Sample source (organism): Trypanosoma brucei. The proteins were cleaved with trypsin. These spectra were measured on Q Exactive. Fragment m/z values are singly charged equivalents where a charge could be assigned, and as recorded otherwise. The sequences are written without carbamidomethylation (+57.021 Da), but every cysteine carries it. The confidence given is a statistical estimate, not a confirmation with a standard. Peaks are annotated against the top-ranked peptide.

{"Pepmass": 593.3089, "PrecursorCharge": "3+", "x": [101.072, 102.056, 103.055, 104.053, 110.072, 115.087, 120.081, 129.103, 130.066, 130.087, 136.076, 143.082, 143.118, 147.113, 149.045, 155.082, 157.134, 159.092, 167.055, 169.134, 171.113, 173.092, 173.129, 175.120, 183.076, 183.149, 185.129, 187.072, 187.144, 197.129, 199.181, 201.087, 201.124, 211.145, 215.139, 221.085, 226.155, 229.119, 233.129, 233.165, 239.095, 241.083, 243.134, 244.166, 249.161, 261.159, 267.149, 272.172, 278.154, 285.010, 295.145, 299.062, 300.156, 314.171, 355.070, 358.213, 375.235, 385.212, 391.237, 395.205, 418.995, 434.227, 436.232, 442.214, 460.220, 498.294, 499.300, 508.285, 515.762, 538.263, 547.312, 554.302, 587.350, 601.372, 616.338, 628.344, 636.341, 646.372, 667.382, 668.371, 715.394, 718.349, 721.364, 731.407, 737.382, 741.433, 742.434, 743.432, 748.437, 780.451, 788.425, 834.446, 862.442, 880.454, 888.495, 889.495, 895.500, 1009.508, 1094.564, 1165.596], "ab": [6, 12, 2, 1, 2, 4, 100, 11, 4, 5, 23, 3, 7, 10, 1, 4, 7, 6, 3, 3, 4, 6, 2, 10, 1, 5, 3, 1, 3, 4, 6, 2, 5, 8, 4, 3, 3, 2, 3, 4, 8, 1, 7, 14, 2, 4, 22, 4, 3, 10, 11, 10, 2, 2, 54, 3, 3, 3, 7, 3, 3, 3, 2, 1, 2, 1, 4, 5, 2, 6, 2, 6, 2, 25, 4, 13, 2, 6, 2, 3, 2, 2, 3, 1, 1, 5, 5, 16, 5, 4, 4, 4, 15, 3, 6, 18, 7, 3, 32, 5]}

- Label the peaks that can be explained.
  120.08	imm. F
136.08	imm. Y
129.10	y1-H2O
147.11	y1
895.50	y7
157.13	a2
391.24	y3
554.30	y4
538.26	b5
130.09	y1-NH3
278.15	y2
185.13	b2
110.07	imm. H
667.38	y5
300.16	b3
718.35	b7-H2O
104.05	imm. M

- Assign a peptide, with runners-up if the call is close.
  AIDHTPTFDLLYLMK - 99%

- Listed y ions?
  y1, y2, y3, y4, y5 and y7.

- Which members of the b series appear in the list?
  b2, b3 and b5.